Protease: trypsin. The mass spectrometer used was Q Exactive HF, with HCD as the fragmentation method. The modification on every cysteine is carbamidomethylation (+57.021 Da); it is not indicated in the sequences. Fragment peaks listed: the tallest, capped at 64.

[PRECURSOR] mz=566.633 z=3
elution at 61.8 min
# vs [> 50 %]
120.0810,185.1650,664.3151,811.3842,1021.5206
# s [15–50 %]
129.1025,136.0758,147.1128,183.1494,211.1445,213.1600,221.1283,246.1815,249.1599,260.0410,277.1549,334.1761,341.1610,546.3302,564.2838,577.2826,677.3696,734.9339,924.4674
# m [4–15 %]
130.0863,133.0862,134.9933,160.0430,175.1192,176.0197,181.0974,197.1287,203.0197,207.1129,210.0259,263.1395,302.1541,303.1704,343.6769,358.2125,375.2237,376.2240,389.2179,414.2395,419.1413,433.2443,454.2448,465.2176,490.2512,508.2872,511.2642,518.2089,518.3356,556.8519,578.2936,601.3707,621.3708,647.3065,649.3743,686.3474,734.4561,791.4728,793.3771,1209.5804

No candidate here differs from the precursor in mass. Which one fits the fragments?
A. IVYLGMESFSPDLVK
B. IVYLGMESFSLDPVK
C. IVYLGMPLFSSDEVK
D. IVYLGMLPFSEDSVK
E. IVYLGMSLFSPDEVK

Answer: C (IVYLGMPLFSSDEVK). Per candidate, the matched b and y ions number 9 for A, 9 for B, 15 for C, 12 for D and 11 for E.

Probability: 0.99
Annotation: 120.0810 is immonium F; 129.1025 is y1-H2O; 130.0863 is y1-NH3; 136.0758 is immonium Y; 147.1128 is y1; 183.1494 is int PL-CO; 185.1650 is a2; 211.1445 is int PL; 213.1600 is b2; 246.1815 is y2; 249.1599 is int YL-CO; 263.1395 is int VY; 277.1549 is int YL; 302.1541 is int LGM; 334.1761 is int YLG; 358.2125 is b3-H2O; 375.2237 is y3; 376.2240 is b3; 419.1413 is int SSDE; 433.2443 is int VYLG; 465.2176 is int YLGM; 490.2512 is y4; 511.2642 is y9^2; 518.3356 is a5; 546.3302 is b5; 577.2826 is y5; 647.3065 is int PLFSSD; 649.3743 is a6; 664.3151 is y6; 677.3696 is b6; 793.3771 is y7-H2O; 811.3842 is y7; 924.4674 is y8; 1021.5206 is y9; 1209.5804 is y11